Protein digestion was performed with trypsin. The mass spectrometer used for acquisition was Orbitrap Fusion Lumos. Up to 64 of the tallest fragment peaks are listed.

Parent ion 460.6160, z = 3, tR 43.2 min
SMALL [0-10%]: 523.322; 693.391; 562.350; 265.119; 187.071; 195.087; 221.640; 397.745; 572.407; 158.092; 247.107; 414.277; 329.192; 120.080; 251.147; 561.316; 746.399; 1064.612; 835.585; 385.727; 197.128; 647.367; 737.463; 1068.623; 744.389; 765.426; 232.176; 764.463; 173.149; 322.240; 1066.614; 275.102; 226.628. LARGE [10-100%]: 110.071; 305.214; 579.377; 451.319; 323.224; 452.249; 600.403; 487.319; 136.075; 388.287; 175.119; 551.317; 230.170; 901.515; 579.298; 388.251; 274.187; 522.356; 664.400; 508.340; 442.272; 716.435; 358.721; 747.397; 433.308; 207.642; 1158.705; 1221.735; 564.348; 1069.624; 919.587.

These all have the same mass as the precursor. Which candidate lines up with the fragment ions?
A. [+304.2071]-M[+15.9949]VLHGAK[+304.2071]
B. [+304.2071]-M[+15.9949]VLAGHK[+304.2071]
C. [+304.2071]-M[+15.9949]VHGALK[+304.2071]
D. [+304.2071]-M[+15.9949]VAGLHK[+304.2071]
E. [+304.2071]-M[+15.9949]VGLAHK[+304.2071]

A.

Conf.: high
Peak identities: immonium H at 110.071 | tag ion at 305.214 | y3 at 579.377 | y1 at 451.319 | b1 at 452.249 | b3-CH4SO at 600.403 | b2-CH4SO at 487.319 | b2 at 551.317 | y2 at 522.356 | b3 at 664.400 | y4 at 716.435 | y4 2+ at 358.721 | y1-H2O at 433.308 | a2 at 523.322 | y3-NH3 at 562.350 | b4-CH4SO at 737.463